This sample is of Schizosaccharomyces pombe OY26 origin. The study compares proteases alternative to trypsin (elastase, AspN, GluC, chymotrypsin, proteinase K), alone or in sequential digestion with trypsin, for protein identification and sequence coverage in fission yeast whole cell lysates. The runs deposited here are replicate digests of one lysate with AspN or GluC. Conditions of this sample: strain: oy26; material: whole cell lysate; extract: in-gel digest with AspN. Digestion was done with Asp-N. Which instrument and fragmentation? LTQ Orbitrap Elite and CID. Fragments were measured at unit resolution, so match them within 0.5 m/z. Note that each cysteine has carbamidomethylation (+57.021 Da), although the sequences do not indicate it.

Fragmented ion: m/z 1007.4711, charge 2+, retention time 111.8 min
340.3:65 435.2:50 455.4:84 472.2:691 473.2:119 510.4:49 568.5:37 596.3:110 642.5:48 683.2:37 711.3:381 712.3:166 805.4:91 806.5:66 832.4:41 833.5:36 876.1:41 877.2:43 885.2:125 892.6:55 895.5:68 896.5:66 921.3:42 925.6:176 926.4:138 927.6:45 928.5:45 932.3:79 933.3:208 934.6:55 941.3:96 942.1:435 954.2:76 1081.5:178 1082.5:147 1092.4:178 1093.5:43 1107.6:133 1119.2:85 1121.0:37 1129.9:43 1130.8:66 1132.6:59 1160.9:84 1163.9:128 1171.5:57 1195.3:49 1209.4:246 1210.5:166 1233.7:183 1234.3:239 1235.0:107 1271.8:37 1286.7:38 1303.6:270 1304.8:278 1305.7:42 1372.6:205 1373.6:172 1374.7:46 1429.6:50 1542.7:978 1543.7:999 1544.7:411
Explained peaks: y4 at 472.2 | y6 at 642.5 | y7 at 805.4 | y8 at 933.3 | y11 at 1303.6 | b3 at 435.2 | b5 at 711.3 | b7 at 895.5 | b8 at 1081.5 | b9 at 1209.4 | b10 at 1372.6 | b11 at 1429.6 | b12 at 1542.7 | b14++ at 885.2 | y11-NH3 at 1286.7 | b7-H2O at 877.2 | a5 at 683.2 | y4 iso1 at 473.2 | b5 iso1 at 712.3 | b8 iso1 at 1082.5 | b9 iso1 at 1210.5 | y11 iso1 at 1304.8 | b10 iso1 at 1373.6 | b12 iso1 at 1543.7
Likeliest peptide: DYRFEPSWQYGLPELN, 0.99
Elemental formula: C94H128N22O28 | Calculated monoisotopic mass: 2012.9268 Da | Error: +0.4 ppm | Cleavages seen: 9 of 15 | Protein: Protein arg11, mitochondrial (arg11, P31318) | Position in protein: 672-687 | Organism: Schizosaccharomyces pombe | Residues the ladder does not order: D1-R3, F4-E5, P6-S7, P13-E14, L15-N16